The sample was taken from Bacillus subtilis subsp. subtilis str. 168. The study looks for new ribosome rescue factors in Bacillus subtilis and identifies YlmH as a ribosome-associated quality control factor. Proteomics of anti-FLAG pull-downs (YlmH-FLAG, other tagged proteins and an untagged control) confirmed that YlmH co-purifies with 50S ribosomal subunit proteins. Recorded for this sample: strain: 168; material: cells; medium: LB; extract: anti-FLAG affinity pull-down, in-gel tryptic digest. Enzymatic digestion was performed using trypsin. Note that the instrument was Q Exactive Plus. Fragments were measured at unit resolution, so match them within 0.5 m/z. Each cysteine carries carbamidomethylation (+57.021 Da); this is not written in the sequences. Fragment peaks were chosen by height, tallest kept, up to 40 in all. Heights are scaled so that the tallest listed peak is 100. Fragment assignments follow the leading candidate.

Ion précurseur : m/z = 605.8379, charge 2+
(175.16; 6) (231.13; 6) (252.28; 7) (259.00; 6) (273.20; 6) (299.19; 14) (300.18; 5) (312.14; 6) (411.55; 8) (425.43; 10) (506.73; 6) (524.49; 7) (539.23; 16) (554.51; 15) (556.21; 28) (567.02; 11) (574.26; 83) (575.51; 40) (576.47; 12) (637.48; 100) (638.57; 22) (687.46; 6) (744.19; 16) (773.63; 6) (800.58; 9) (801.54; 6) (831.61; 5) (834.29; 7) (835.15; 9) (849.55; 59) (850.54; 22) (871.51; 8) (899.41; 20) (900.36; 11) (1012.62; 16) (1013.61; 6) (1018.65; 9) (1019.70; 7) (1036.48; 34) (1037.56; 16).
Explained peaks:
637.48	y5
574.26	b4
849.55	y7
1036.48	b8
556.21	b4-H2O
850.54	y7 13C
638.57	y5 13C
899.41	b7
1012.62	y8
1037.56	b8 13C
900.36	b7 13C
425.43	y7^2
1018.65	b8-H2O
800.58	b6
411.55	y3
871.51	a7
524.49	y4
506.73	y8^2
687.46	b5
801.54	b6 13C
312.14	y2
175.16	y1
1013.61	y8 13C
831.61	y7-H2O
Potential peptides:
1. [Acetyl]-RYPDLIVHR [90%]
PTMs: acetylation on the N-terminus
Theoretical neutral mass: 1209.6618 Da
Intensity explained: 73%
Bond coverage: 7 of 8
Taxon: Bacillus subtilis
Residues the ladder does not order: P3-D4